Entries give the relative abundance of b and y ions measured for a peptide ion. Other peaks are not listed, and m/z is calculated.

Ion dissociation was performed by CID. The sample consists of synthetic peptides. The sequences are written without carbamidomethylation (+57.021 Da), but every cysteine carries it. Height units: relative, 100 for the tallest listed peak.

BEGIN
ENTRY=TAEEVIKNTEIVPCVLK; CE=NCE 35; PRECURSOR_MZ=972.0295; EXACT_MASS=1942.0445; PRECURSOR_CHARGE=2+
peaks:
(616.349,100) "y5"
(1327.710,62) "b12"
(1172.634,51) "y10"
(1300.729,34) "y11"
(715.417,25) "y6"
(1228.642,15) "b11"
(1413.813,15) "y12"
(643.330,14) "b6"
(828.501,14) "y7"
(1058.591,14) "y9"
(530.246,13) "b5"
(821.466,13) "y14++"
(885.468,11) "b8"
(957.544,10) "y8"
(1115.558,7) "b10"
(707.410,6) "y12++"
(756.945,6) "y13++"
(650.868,5) "y11++"
(842.435,5) "b15++"
(898.977,5) "b16++"
(431.177,4) "b4"
(519.296,4) "y4"
(771.425,4) "b7"
(986.515,4) "b9"
(359.265,3) "y3"
(586.821,3) "y10++"
(1512.882,3) "y13"
(1683.862,3) "b15"
(1796.946,3) "b16"
(443.237,2) "b8++"
(493.761,2) "b9++"
(558.283,2) "b10++"
(664.359,2) "b12++"
(712.885,2) "b13++"
(792.901,2) "b14++"
(614.825,1) "b11++"
(1424.763,1) "b13"
END

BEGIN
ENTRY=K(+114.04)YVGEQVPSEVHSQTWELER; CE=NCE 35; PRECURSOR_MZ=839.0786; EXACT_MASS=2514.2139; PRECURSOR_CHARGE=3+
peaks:
(799.384,100) "y13++"
(1005.979,63) "y17++"
(505.277,50) "b3"
(1055.514,49) "y18++"
(918.468,39) "b7"
(1048.506,39) "y8"
(642.820,23) "y10++"
(1185.565,22) "y9"
(1597.760,22) "y13"
(406.208,20) "b2"
(1049.995,19) "b17++"
(977.469,16) "y16++"
(691.341,14) "b5"
(848.918,14) "y14++"
(734.365,13) "b12++"
(912.947,13) "y15++"
(819.400,12) "b6"
(961.474,12) "y7"
(593.286,11) "y9++"
(732.367,11) "y5"
(1231.595,9) "b10"
(417.246,7) "y3"
(1137.045,7) "y19++"
(1330.664,7) "b11"
(546.288,6) "y4"
(1171.058,6) "b19++"
(1284.633,6) "y10"
(562.298,5) "b4"
(777.881,5) "b13++"
(750.857,4) "y12++"
(892.434,4) "b15++"
(707.341,3) "y11++"
(833.415,3) "y6"
(1106.537,3) "b18++"
(304.162,2) "y2"
(616.301,2) "b10++"
(985.474,2) "b16++"
(1015.521,2) "b8"
(1500.708,2) "y12"
(459.738,1) "b7++"
(1102.553,1) "b9"
(1413.676,1) "y11"
END

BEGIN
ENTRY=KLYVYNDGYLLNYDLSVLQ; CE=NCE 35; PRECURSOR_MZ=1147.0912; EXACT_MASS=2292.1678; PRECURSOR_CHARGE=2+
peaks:
(1342.704,100) "b11"
(1116.536,84) "b9"
(1017.515,78) "b17++"
(1229.620,61) "b10"
(1074.057,55) "b18++"
(896.451,41) "b7"
(1064.562,37) "y9"
(1456.747,35) "b12"
(951.478,32) "y8"
(504.318,29) "b4"
(953.473,29) "b8"
(1619.810,29) "b13"
(1847.921,27) "b15"
(667.381,25) "b5"
(1397.731,15) "y12"
(924.464,14) "b15++"
(967.980,14) "b16++"
(674.372,13) "y6"
(781.424,13) "b6"
(867.922,13) "b14++"
(1734.837,13) "b14"
(1177.646,12) "y10"
(837.435,10) "y7"
(1626.801,10) "y14"
(1789.864,10) "y15"
(1934.953,10) "b16"
(810.409,7) "b13++"
(1512.758,7) "y13"
(1888.933,7) "y16"
(405.250,5) "b3"
(559.345,5) "y5"
(446.261,4) "y4"
(615.314,4) "b10++"
(671.856,4) "b11++"
(1340.710,4) "y11"
(728.877,3) "b12++"
(359.229,2) "y3"
(558.772,2) "b9++"
END

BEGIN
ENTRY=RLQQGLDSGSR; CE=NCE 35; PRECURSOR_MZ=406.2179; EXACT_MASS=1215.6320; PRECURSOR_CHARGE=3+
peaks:
(348.711,100) "b6++"
(521.231,65) "y5"
(583.331,33) "b5"
(292.169,28) "b5++"
(449.741,24) "b8++"
(521.767,20) "b10++"
(319.172,14) "y3"
(398.251,12) "b3"
(261.119,9) "y5++"
(263.658,8) "b4++"
(526.310,8) "b4"
(696.415,6) "b6"
(175.119,4) "y1"
(317.661,4) "y6++"
(270.192,3) "b2"
(634.315,3) "y6"
(691.337,3) "y7"
(203.606,2) "y4++"
(262.151,2) "y2"
(346.172,2) "y7++"
(478.251,2) "b9++"
END

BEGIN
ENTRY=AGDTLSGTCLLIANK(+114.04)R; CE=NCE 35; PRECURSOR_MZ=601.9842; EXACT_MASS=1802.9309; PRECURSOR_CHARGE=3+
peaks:
(673.864,100) "y11++"
(630.348,29) "y10++"
(730.406,28) "y12++"
(458.225,24) "b5"
(780.930,24) "y13++"
(838.443,19) "y14++"
(715.421,18) "y5"
(531.300,14) "y3"
(545.257,13) "b6"
(345.140,9) "b4"
(358.214,7) "y5++"
(866.954,6) "y15++"
(414.756,5) "y6++"
(244.093,4) "b3"
(828.505,4) "y6"
(976.440,4) "b10"
(1089.525,4) "b11"
(417.257,3) "y2"
(551.313,3) "y8++"
(301.672,2) "y4++"
(471.298,2) "y7++"
(703.326,2) "b8"
(815.417,1) "b15++"
(863.356,1) "b9"
(941.589,1) "y7"
END